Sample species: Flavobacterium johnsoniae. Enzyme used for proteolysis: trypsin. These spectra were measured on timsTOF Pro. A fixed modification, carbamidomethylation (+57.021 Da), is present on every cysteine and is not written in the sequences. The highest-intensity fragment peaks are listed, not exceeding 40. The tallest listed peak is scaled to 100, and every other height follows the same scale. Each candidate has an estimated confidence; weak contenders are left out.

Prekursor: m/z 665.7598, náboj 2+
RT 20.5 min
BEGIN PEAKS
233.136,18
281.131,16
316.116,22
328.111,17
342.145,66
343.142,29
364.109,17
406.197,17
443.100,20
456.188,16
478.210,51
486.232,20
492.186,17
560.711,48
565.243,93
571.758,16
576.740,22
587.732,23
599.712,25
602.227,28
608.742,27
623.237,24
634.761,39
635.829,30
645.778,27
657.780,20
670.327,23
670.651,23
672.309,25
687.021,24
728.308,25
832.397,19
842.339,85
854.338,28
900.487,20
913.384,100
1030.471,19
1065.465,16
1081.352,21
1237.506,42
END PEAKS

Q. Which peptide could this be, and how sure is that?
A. GGDGMANYSMDGR, near certain

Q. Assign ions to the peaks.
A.
y8	913.384
y5	565.243
y7	842.339
y4	478.210
y11^2	608.742
y6	728.308